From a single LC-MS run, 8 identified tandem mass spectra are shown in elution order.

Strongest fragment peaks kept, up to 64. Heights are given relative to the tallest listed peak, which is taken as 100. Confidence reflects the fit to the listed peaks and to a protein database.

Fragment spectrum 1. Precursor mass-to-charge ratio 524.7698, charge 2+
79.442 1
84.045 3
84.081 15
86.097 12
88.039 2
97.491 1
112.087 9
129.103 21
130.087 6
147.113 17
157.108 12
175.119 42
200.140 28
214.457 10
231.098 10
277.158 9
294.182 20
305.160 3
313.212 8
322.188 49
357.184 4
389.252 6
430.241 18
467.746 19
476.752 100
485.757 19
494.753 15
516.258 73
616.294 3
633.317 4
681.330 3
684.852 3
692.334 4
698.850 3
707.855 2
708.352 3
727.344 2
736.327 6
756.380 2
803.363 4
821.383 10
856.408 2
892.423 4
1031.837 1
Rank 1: RRCDELTR
Probability: 0.99
Modifications: none | Protein's organism: Mus musculus
What each peak is:
| m/z | ion |
|---|---|
| 516.258 | precursor-NH3²⁺ |
| 175.119 | y1 |
| 157.108 | y1-H2O |
| 86.097 | Imm-L/I |
| 112.087 | Imm-R-NH3 |
| 313.212 | b2 |
| 389.252 | y3 |
| 736.327 | y6 |
| 892.423 | y7 |
| 633.317 | y5 |
| 84.045 | Imm-E-H2O |
| 616.294 | y5-NH3 |
| 88.039 | Imm-D |
| 856.408 | b7-H2O |

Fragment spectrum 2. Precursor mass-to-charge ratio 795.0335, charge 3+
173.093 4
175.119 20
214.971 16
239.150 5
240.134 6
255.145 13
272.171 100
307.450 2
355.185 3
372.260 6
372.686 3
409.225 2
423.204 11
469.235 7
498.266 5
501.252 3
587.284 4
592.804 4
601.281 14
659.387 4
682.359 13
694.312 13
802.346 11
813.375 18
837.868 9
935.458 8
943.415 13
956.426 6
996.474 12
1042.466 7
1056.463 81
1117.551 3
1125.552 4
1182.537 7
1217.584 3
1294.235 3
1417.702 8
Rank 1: AESGQRESRAEGESEAPNPEPR
Probability: 0.90
Modifications: none | Protein's organism: Mus musculus
What each peak is:
| m/z | ion |
|---|---|
| 272.171 | y2 |
| 1056.463 | b20²⁺ |
| 175.119 | y1 |
| 813.375 | y15²⁺ |
| 601.281 | b11²⁺ |
| 694.312 | b13²⁺ |
| 943.415 | b18²⁺ |
| 255.145 | y2-NH3 |
| 996.474 | y9 |
| 802.346 | b15²⁺ |
| 837.868 | b16²⁺ |
| 1182.537 | y11 |
| 498.266 | y4 |
| 173.093 | a2 |
| 355.185 | y6²⁺ |

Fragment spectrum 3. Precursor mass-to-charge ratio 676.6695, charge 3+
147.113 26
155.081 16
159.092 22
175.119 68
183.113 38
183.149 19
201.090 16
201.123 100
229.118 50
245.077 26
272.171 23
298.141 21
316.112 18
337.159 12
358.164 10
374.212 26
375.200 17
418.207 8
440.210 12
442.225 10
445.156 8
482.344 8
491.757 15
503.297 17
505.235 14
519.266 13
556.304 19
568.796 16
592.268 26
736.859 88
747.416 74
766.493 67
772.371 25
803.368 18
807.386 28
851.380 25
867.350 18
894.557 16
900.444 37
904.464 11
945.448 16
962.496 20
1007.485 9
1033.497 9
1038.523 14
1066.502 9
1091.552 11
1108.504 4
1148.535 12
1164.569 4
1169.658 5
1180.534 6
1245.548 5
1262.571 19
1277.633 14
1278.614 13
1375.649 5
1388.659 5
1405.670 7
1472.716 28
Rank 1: EVSVAHQWENTPFKAER
Probability: 0.99
Modifications: none | Protein's organism: Mus musculus
What each peak is:
| m/z | ion |
|---|---|
| 201.123 | a2 |
| 747.416 | y6 |
| 175.119 | y1 |
| 229.118 | b2 |
| 900.444 | y15²⁺ |
| 807.386 | y13²⁺ |
| 374.212 | y6²⁺ |
| 159.092 | Imm-W |
| 298.141 | b3-H2O |
| 962.496 | y8 |
| 375.200 | y3 |
| 503.297 | y4 |
| 1277.633 | y10 |
| 1091.552 | y9 |
| 1066.502 | b9 |
| 1405.670 | y11 |
| 1180.534 | b10 |
| 1388.659 | y11-NH3 |
Further peaks fit a co-eluting peptide: IDEAEPLNDEELEEKEK/3 at m/z 677.32, with y1 147.113, b3 358.164, y7 904.464, y9 1148.535, y10 1262.571, y12 1472.716

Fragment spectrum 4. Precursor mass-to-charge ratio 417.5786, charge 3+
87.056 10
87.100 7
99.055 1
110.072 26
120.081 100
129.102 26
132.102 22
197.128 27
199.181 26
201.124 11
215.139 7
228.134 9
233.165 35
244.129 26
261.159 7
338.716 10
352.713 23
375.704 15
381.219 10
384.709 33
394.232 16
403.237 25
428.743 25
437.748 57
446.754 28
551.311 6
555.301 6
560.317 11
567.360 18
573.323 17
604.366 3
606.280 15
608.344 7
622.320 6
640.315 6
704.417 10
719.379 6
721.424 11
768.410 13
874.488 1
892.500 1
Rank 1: SRLPLHTSINL
Probability: 0.99
Modifications: none | Protein's organism: Mus musculus
What each peak is:
| m/z | ion |
|---|---|
| 437.748 | b8-H2O²⁺ |
| 446.754 | b8²⁺ |
| 110.072 | Imm-H |
| 403.237 | b7²⁺ |
| 352.713 | b6²⁺ |
| 132.102 | y1 |
| 567.360 | b5 |
| 394.232 | b7-H2O²⁺ |
| 560.317 | b10²⁺ |
| 704.417 | b6 |
| 87.056 | Imm-N |
| 228.134 | y2-H2O |
| 551.311 | b10-H2O²⁺ |
| 874.488 | b8-H2O |
| 892.500 | b8 |

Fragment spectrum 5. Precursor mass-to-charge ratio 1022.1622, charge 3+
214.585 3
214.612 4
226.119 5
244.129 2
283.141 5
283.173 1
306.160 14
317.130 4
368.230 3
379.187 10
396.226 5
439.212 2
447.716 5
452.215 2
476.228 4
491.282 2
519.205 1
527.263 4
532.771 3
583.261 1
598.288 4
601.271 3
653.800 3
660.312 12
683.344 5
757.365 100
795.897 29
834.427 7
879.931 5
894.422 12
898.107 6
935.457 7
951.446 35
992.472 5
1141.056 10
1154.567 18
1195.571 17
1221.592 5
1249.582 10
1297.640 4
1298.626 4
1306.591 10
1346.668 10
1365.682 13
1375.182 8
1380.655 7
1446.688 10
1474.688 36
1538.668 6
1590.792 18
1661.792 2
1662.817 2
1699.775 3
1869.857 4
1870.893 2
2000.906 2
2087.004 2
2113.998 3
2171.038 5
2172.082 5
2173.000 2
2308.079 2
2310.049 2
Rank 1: GMQGPPGPRENQGPAPQGLMIGHPPQEMR
Probability: 0.90
Modifications: none | Protein's organism: Mus musculus
What each peak is:
| m/z | ion |
|---|---|
| 757.365 | y6 |
| 1474.688 | b15 |
| 951.446 | y8 |
| 795.897 | y14²⁺ |
| 1590.792 | y14 |
| 1154.567 | b23²⁺ |
| 1195.571 | y10 |
| 306.160 | y2 |
| 1365.682 | y12 |
| 894.422 | y7 |
| 660.312 | y5 |
| 379.187 | y6²⁺ |
| 1446.688 | a15 |
| 1306.591 | b13 |
| 1249.582 | b12 |
| 935.457 | b19²⁺ |
| 879.931 | y16²⁺ |
| 992.472 | b20-NH3²⁺ |
| 2171.038 | b22 |
| 396.226 | int. PQGL |
| 283.141 | int. QGP |
| 226.119 | int. PQ |
| 447.716 | y7²⁺ |
| 683.344 | y12²⁺ |
| 1297.640 | y24²⁺ |
| 476.228 | y8²⁺ |
| 317.130 | b3 |
| 598.288 | y10²⁺ |
| 527.263 | int. PQGLM |
| 532.771 | y9²⁺ |
| 1699.775 | b17 |
| 653.800 | b13²⁺ |
| 2113.998 | b21 |
| 2308.079 | b23 |
| 2000.906 | b20 |
| 452.215 | int. PPQE |
| 439.212 | int. MIGH |

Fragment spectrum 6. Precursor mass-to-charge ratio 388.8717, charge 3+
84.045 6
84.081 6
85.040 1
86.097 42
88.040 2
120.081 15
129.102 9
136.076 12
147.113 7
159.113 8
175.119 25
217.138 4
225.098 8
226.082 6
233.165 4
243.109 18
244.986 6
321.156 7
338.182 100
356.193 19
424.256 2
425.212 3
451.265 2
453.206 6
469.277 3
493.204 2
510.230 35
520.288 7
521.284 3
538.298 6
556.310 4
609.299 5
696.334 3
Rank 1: QNLLSVGDYR
Probability: 0.99
Modifications: none
What each peak is:
| m/z | ion |
|---|---|
| 338.182 | y2 |
| 86.097 | Imm-L/I |
| 510.230 | y4 |
| 175.119 | y1 |
| 356.193 | b3 |
| 243.109 | b2 |
| 136.076 | Imm-Y |
| 225.098 | b2-H2O |
| 321.156 | y2-NH3 |
| 226.082 | b2-NH3 |
| 538.298 | b5-H2O |
| 84.045 | Imm-Q-NH3 |
| 453.206 | y3 |
| 609.299 | y5 |
| 556.310 | b5 |
| 696.334 | y6 |
| 469.277 | b4 |
| 451.265 | b4-H2O |
| 493.204 | y4-NH3 |
| 88.040 | Imm-D |

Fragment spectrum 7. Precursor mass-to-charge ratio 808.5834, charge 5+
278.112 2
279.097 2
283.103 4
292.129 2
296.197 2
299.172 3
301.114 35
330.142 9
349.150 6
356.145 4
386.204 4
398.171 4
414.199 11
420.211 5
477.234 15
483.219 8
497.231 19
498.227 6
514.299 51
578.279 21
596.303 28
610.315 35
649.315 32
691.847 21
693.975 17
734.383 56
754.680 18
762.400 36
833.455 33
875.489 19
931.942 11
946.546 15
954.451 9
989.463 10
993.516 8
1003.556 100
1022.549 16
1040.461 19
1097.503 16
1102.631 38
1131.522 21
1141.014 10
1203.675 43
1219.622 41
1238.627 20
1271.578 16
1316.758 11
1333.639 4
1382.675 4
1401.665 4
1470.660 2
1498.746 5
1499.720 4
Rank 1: SNNTSKPSHSVDAHTAEVNCLSFNPYSEFILATGSADK
Probability: 0.90
Modifications: none | Protein's organism: Mus musculus
What each peak is:
| m/z | ion |
|---|---|
| 762.400 | y8 |
| 649.315 | y7 |
| 1131.522 | b22-H2O²⁺ |
| 578.279 | y6 |
| 1238.627 | y12 |
| 875.489 | y9 |
| 1040.461 | b10 |
| 693.975 | b20³⁺ |
| 1022.549 | y10 |
| 477.234 | y5 |
| 414.199 | int. AEVN |
| 931.942 | b18²⁺ |
| 330.142 | int. NNT |
| 349.150 | int. SFN |
| 420.211 | y4 |
| 1498.746 | y14 |
| 1401.665 | y13 |

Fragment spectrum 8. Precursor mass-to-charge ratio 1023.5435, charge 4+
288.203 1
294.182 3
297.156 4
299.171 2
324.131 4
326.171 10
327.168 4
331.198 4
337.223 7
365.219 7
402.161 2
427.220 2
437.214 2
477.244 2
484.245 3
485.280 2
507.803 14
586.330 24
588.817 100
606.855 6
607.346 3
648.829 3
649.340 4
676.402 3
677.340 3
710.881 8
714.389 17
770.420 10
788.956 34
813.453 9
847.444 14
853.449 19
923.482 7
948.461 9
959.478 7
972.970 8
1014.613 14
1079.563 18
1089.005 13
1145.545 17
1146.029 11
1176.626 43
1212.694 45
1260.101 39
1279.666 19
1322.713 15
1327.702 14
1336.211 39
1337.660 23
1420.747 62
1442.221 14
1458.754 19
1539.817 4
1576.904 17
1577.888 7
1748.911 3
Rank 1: TEGSSLRDLLHSGPGKLPQTPLDTGIPFPPVFSSSSAVAK
Probability: 0.90
Modifications: none | Protein's organism: Mus musculus
What each peak is:
| m/z | ion |
|---|---|
| 588.817 | y12²⁺ |
| 1420.747 | y14 |
| 1176.626 | y12 |
| 1336.211 | b26²⁺ |
| 853.449 | b25³⁺ |
| 1279.666 | b25²⁺ |
| 1079.563 | y11 |
| 1327.702 | b26-NH3²⁺ |
| 326.171 | int. PLD |
| 710.881 | y14²⁺ |
| 959.478 | b9 |
| 923.482 | b18²⁺ |
| 327.168 | int. PQT |
| 649.340 | y7 |
| 294.182 | int. PPV |
| 1748.911 | b17 |
| 484.245 | b14³⁺ |
| 648.829 | b12²⁺ |
| 677.340 | b13²⁺ |
| 427.220 | int. TPLD |

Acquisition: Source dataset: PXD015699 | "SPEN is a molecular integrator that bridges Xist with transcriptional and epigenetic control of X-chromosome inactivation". The sample was sourced from Mus musculus. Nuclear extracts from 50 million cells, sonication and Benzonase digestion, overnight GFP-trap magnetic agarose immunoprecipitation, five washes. The sample: material: nuclear extract; extract: GFP-trap immunoprecipitate. Protein cleavage by trypsin. Spectra were recorded on Q Exactive HF-X using HCD fragmentation.